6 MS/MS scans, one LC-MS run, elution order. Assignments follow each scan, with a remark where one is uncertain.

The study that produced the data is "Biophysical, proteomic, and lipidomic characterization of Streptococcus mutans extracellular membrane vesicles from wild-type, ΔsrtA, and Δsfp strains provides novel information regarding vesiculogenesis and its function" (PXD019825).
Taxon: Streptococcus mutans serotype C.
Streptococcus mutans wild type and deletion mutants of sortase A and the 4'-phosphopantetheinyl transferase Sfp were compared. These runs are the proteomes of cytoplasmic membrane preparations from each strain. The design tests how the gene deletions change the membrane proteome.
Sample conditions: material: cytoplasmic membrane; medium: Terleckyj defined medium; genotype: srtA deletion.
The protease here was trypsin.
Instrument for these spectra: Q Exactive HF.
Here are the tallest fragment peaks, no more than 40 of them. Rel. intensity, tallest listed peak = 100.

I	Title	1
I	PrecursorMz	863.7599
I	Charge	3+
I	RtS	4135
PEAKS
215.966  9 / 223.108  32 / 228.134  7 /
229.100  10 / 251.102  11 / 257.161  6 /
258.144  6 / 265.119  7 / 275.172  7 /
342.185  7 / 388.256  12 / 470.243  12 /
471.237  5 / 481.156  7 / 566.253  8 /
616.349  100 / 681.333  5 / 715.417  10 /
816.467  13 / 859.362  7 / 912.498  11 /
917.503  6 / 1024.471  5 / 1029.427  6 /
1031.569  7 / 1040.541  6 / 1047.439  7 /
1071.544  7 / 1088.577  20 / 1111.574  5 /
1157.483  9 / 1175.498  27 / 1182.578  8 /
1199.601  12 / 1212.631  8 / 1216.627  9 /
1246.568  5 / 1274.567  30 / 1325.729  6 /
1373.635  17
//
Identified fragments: 223.108 a(2), 228.134 internal QV, 229.100 internal PM, 251.102 b(2), 257.161 y(2)-H2O, 258.144 y(2)-NH3, 275.172 y(2), 342.185 internal PML, 388.256 y(3), 470.243 internal PMLQ, 481.156 b(4), 616.349 y(5), 715.417 y(6), 816.467 y(7), 859.362 b(8), 1029.427 b(10)-H2O, 1047.439 b(10), 1071.544 y(10)-NH3, 1088.577 y(10), 1157.483 b(11)-H2O, 1175.498 b(11), 1199.601 y(11)-NH3, 1216.627 y(11), 1246.568 a(12), 1274.567 b(12), 1373.635 b(13)
Suggested sequence: SYN(deam)DIAGHSTQVVQGNTTVPMLQK - 95%

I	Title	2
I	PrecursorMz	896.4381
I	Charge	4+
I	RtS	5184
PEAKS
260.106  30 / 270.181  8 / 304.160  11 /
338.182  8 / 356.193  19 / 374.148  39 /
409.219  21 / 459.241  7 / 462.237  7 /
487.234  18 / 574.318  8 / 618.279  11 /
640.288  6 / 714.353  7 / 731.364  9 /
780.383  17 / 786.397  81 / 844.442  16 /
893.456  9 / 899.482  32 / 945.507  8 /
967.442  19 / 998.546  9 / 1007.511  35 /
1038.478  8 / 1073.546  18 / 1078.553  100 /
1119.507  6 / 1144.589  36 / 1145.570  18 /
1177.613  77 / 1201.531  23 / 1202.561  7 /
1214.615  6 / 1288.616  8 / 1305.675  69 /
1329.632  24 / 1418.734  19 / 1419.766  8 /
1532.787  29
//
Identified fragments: 304.160 y(2), 618.279 y(5), 731.364 y(6), 844.442 y(7), 945.507 y(8), 1073.546 y(9), 1144.589 y(10)
Suggested sequence: VKLTSDAQTGHQM(ox)TYQEFDKIAQTLIAQDER as its M+1 isotope - 15%; VKLTSDAQ(deam)TGHQM(ox)TYQEFDKIAQTLIAQDER - 15%; VKLTSDAQTGHQ(deam)M(ox)TYQEFDKIAQTLIAQDER - 15%; VKLTSDAQTGHQM(ox)TYQ(deam)EFDKIAQTLIAQDER - 15%
The 1 Da shift has two readings: isotope or deamidation.

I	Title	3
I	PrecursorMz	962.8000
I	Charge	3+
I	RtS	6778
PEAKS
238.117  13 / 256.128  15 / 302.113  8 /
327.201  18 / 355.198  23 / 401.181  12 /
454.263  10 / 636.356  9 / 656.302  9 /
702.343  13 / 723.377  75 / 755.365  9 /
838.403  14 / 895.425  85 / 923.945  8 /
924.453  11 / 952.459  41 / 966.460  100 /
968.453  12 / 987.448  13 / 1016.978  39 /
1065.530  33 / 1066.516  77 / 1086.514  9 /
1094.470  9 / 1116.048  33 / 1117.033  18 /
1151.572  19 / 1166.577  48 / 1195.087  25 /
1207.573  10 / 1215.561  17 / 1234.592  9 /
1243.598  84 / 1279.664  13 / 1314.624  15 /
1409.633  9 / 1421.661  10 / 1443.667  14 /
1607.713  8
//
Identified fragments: no ion series assigned
Suggested sequence: unidentified

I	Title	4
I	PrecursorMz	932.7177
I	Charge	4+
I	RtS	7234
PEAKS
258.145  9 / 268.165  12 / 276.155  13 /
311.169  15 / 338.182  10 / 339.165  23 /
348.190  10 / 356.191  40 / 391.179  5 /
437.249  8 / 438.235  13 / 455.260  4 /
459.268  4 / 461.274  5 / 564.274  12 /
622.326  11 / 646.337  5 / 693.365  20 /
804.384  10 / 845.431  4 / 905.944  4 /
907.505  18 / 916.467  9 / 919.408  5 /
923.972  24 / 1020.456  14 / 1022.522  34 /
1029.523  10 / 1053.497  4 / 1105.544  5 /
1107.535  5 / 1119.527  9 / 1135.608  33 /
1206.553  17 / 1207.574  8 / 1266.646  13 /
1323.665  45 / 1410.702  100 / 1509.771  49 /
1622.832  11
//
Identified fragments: 258.145 y(2)-H2O, 268.165 b(3)-H2O, 276.155 y(2), 391.179 y(3), 646.337 y(6), 845.431 y(8), 916.467 y(9), 1107.535 y(21)++
Suggested sequence: ATLEDIKEREETVGSFITVTQEEALAQAAAIDEK with a sodium ion in place of a proton (+21.982 Da) (unlocalised) - 40%

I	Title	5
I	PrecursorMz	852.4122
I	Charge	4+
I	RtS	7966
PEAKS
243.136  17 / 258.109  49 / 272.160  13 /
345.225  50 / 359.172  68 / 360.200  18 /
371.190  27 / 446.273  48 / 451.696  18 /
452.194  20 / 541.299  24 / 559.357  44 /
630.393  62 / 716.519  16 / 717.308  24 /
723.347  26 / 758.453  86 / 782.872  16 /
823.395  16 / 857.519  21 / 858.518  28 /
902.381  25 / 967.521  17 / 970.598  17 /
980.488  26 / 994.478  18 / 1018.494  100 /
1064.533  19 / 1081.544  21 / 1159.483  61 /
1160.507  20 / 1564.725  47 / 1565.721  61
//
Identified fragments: 258.109 internal AAD, 359.172 internal PNF, 371.190 internal ADLA, 717.308 b(7), 782.872 y(15)++, 902.381 b(9), 1018.494 y(19)++, 1159.483 b(12), 1564.725 y(15), 1565.721 y(15) M+1
Suggested sequence: N(deam)SSQDAINAAADVLPNFLGGSADLAHSNMTYIK - 30%; NSSQ(deam)DAINAAADVLPNFLGGSADLAHSNMTYIK - 20%
The site of the modification is ambiguous.

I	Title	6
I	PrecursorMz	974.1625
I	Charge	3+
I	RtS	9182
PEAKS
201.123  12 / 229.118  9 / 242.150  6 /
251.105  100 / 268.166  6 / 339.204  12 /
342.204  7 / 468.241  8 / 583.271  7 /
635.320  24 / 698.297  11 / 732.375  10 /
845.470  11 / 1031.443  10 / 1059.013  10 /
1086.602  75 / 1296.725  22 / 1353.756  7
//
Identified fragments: 201.123 internal VT, 229.118 internal ID, 242.150 b(2), 251.105 y(2), 268.166 internal PIG, 339.204 internal PIQ, 468.241 internal PIGAE, 583.271 internal PIGAED, 635.320 b(6), 732.375 b(7), 845.470 b(8), 1059.013 b(20)++, 1086.602 b(10), 1296.725 b(12), 1353.756 b(13)
Suggested sequence: LQANAHPIQLPIGAEDDFEGIIDLVTM - 90%